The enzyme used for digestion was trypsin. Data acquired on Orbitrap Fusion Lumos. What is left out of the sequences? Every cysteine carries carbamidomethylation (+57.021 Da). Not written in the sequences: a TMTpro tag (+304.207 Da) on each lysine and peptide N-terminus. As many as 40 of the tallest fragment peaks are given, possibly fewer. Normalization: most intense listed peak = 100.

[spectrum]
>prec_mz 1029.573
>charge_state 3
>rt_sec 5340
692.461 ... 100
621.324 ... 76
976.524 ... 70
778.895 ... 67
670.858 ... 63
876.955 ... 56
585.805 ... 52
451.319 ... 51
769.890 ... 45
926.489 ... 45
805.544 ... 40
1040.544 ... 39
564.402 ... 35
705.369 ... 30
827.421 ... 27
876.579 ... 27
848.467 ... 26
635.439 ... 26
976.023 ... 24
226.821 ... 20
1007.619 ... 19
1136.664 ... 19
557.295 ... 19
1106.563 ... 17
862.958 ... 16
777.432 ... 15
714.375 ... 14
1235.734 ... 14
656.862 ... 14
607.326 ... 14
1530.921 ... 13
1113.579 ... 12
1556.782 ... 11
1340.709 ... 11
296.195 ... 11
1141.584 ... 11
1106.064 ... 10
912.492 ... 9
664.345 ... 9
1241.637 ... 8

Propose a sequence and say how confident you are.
{"EETLAQHGAVSEPVVVEMAIGALK": "99%"}

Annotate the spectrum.
  296.195 int(PVV)
  451.319 y(1)
  557.295 b(7) 2+
  564.402 y(2)
  585.805 b(8) 2+
  621.324 b(9) 2+
  635.439 y(3)
  664.345 b(3)
  670.858 b(10) 2+
  692.461 y(4)
  705.369 b(11)-H2O 2+
  714.375 b(11) 2+
  769.890 b(12)-H2O 2+
  777.432 b(4)
  778.895 b(12) 2+
  805.544 y(5)
  827.421 b(13) 2+
  848.467 b(5)
  876.579 y(6)
  876.955 b(14) 2+
  926.489 b(15) 2+
  976.023 b(16) 2+
  976.524 b(6)
  1007.619 y(7)
  1040.544 b(17) 2+
  1106.064 b(18) 2+
  1106.563 b(18) 2+ iso1
  1113.579 b(7)
  1136.664 y(8)
  1141.584 b(19) 2+
  1235.734 y(9)
  1241.637 b(9)
  1340.709 b(10)
  1530.921 y(12)
  1556.782 b(12)

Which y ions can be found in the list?
y1, y2, y3, y4, y5, y6, y7, y8, y9 and y12.

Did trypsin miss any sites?
None present.

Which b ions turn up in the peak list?
b3, b4, b5, b6, b7, b8, b9, b10, b11, b12, b13, b14, b15, b16, b17, b18 and b19.

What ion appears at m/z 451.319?
The annotation at m/z 451.319 is y(1), which stands for the last residue (K), charge 1+.